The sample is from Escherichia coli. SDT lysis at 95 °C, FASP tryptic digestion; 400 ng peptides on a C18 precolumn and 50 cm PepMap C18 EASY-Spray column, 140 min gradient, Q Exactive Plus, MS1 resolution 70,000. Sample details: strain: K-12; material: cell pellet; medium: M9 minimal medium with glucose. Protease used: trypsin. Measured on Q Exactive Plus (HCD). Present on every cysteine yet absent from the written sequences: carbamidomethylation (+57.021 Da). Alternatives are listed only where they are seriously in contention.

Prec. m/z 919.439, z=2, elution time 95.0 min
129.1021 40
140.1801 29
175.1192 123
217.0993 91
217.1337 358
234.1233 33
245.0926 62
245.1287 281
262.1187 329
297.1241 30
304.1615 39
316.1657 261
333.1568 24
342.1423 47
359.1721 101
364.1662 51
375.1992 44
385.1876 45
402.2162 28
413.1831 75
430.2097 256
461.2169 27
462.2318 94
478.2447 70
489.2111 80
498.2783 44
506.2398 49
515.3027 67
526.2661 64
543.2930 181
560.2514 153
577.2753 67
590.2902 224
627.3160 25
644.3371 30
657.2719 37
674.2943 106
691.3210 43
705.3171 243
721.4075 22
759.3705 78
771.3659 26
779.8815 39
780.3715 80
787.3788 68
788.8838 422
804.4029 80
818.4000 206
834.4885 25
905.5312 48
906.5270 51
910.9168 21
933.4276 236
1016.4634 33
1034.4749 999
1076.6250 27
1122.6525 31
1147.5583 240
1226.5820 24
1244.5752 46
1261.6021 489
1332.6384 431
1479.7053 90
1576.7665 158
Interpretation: FNPFANITDIDQSAER (prob. 0.99)
Mods: none | Explained intensity: 87% | Protein match: Protein TraC (traC, P18004) | Organism: Escherichia coli | Measured neutral mass: 1836.863 Da | Order not shown by the fragments: F1-N2
Matched peaks:
129.1021 40 unknown
140.1801 29 unknown
175.1192 123 y1
217.0993 91 unknown
217.1337 358 PF-CO internal
234.1233 33 a2
245.0926 62 b2-NH3
245.1287 281 PF internal
262.1187 329 b2
297.1241 30 unknown
304.1615 39 y2
316.1657 261 PFA internal
333.1568 24 FAN internal
342.1423 47 b3-NH3
359.1721 101 b3
364.1662 51 unknown
375.1992 44 y3
385.1876 45 unknown
402.2162 28 unknown
413.1831 75 unknown
430.2097 256 NPFA internal
461.2169 27 unknown
462.2318 94 y4
478.2447 70 a4
489.2111 80 b4-NH3
498.2783 44 unknown
506.2398 49 b4
515.3027 67 unknown
526.2661 64 unknown
543.2930 181 PFANI internal
560.2514 153 b5-NH3
577.2753 67 b5
590.2902 224 y5
627.3160 25 unknown
644.3371 30 PFANIT internal
657.2719 37 unknown
674.2943 106 b6-NH3
691.3210 43 b6
705.3171 243 y6
721.4075 22 unknown
759.3705 78 unknown
771.3659 26 unknown
779.8815 39 y14-H2O++
780.3715 80 y14-NH3++
787.3788 68 b7-NH3
788.8838 422 y14++
804.4029 80 b7
818.4000 206 y7
834.4885 25 unknown
905.5312 48 unknown
906.5270 51 unknown
910.9168 21 unknown
933.4276 236 y8
1016.4634 33 y9-H2O
1034.4749 999 y9
1076.6250 27 unknown
1122.6525 31 unknown
1147.5583 240 y10
1226.5820 24 unknown
1244.5752 46 y11-NH3
1261.6021 489 y11
1332.6384 431 y12
1479.7053 90 y13
1576.7665 158 y14